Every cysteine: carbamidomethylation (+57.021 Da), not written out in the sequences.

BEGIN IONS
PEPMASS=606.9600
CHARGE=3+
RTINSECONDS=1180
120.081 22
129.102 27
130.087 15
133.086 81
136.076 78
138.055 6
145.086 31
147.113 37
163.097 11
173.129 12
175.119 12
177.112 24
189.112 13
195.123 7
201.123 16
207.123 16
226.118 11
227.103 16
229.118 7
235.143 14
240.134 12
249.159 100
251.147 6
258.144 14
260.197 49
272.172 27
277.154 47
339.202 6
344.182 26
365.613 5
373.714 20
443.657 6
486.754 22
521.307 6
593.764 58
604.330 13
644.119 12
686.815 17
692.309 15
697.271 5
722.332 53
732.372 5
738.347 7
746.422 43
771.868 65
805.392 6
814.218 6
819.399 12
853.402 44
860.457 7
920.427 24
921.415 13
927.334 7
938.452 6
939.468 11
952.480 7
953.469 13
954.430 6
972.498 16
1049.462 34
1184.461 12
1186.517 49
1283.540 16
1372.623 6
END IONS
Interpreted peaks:
y1-H2O+ 129.10
y1-NH3+ 130.09
imm Y 136.08
y1+ 147.11
int(LS-CO) 173.13
int(LS) 201.12
int(DL) 229.12
int(VAS-H2O) 240.13
a2+ 249.16
int(VAS) 258.14
y2+ 260.20
b2+ 277.15
y10++ 593.76
y12++ 686.82
y6+ 692.31
y13++ 722.33
y14++ 771.87
y7+ 805.39
y15++ 853.40
y8+ 920.43
y9+ 1049.46
y10+ 1186.52
y12+ 1372.62
Candidate: IYVASVHQ[+0.9840]DLSDDDIK
Est. probability: 0.90
Modified residues: deamidation on Q8 | Molecular formula: C79H123N19O30 | Calculated mass: 1817.8683 Da | Error: -5.6 ppm | Measured neutral mass: 1817.858 Da

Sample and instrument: Organism: Homo sapiens. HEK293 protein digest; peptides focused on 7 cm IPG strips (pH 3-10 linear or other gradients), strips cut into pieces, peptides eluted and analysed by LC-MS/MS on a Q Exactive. Experimental condition: run type: fraction series; strain: HEK293; material: cells; fraction: 07. Enzyme: trypsin. The fragments were produced by HCD.